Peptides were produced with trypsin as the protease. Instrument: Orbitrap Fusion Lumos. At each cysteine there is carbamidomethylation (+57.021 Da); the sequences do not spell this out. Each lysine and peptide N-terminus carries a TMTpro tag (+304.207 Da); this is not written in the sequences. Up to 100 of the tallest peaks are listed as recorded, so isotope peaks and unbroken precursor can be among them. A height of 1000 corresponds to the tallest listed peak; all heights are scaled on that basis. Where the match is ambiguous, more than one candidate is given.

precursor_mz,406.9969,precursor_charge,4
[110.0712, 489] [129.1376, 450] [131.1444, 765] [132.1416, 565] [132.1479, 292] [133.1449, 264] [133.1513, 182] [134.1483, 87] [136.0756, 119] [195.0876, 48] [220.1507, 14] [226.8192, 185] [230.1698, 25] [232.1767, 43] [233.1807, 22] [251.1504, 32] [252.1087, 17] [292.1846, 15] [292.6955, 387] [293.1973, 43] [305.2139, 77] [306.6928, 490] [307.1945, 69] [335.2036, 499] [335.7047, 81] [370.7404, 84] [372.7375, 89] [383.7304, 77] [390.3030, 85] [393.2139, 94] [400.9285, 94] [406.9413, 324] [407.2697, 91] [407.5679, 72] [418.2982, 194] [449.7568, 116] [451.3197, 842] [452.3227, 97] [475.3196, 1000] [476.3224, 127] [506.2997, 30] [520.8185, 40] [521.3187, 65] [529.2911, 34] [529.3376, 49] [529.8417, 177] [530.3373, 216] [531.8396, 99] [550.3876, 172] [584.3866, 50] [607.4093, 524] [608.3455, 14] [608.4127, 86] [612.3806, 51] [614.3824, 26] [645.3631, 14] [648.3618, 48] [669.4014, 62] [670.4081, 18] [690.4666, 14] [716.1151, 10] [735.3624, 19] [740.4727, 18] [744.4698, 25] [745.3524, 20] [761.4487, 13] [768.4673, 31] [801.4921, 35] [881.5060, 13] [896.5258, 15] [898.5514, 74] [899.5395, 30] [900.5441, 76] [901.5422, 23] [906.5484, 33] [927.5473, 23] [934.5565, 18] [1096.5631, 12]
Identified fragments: 451.3197 = y1+, 614.3824 = y2+, 418.2982 = b1+, 612.3806 = b3+, 306.6928 = b3++, 449.7568 = b6++, 506.2997 = b7++, 383.7304 = b5-H2O++, 390.3030 = a1+, 584.3866 = a3+, 110.0712 = imm. H, 136.0756 = imm. Y, 305.2139 = intact tag, 129.1376 = reporter, 131.1444 = reporter, 132.1416 = reporter, 132.1479 = reporter, 133.1449 = reporter, 133.1513 = reporter, 134.1483 = reporter, 307.1945 = b3++ isotope, 452.3227 = y1+ isotope
Candidate peptides:
#1 IHGTANIYK, 95%
Modifications: only the fixed ones; Chemical formula: C62[13C]14H123N15[15N]4O19; Calculated monoisotopic mass: 1623.9594 Da; Intensity explained: 50%; Order taken from the database: H2-G3, T4-N6